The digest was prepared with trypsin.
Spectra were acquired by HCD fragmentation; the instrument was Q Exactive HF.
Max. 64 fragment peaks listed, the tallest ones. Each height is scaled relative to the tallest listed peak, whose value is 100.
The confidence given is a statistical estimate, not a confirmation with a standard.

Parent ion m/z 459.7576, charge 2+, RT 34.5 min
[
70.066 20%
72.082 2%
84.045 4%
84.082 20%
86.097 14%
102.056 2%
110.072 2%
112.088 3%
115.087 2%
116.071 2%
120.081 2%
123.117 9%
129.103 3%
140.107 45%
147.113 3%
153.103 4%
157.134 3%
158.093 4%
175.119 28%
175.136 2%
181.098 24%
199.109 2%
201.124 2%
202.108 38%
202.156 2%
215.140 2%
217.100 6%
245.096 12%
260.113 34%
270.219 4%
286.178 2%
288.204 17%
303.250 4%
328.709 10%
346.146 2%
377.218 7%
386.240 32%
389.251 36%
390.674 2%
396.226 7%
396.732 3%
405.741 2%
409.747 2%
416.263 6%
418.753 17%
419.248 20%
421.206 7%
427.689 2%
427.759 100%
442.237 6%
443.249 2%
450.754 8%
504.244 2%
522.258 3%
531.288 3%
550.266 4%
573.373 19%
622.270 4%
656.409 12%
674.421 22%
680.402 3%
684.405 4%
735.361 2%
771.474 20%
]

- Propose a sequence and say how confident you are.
  M[Oxidation]PTK[Propionyl]TLR
Probability: 90%
Other candidates: -

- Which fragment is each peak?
  427.759 precursor-CH4SO 2+
389.251 y3
386.240 y6 2+
175.119 y1
181.098 b2-CH4SO
674.421 y5
70.066 imm. P
771.474 y6
573.373 y4
288.204 y2
86.097 imm. L/I
656.409 y5-H2O
245.096 b2
328.709 y5-H2O 2+
450.754 precursor-H2O 2+
217.100 a2
158.093 y1-NH3
680.402 b6-CH4SO
112.088 imm. R-NH3
346.146 b3